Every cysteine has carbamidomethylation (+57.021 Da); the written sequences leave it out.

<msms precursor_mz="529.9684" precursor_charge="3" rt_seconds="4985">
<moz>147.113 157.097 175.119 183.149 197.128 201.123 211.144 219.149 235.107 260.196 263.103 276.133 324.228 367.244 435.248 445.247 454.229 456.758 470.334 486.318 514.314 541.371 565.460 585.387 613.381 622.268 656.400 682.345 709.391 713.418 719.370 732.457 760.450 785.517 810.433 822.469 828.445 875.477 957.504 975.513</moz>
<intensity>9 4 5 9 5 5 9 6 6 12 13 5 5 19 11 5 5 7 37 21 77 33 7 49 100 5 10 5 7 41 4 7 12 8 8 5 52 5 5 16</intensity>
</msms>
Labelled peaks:
y1	147.113
y2	260.196
y4	470.334
y5	541.371
y6	656.400
y7	713.418
y8	828.445
y9	975.513
b3	367.244
b4	514.314
b5	613.381
b6	760.450
b7	875.477
y8-H2O	810.433
y9-H2O	957.504
b3-H2O^2	175.119
a4	486.318
a5	585.387
a6	732.457
int PI-CO	183.149
int PI	211.144
int FD-CO	235.107
int FD	263.103
int PLL	324.228
Ranked matches:
1) RPIFVFDGDAPLLK | 0.99
Mods: none; Molecular formula: C76H118N18O19; Calculated mass: 1586.8821 Da; Precursor mass error: +0.8 ppm; Share of listed intensity explained: 86%; Bonds covered: 10 of 13; Organism: Homo sapiens; Order not shown by the fragments: R1-I3, P11-L12

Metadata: The sample was taken from Homo sapiens. Recorded for this sample: strain: NB4; material: cells; medium: RPMI-1640; method: label-free nanoLC-MS/MS, Q Exactive, Top10 HCD. Acquired with HCD fragmentation.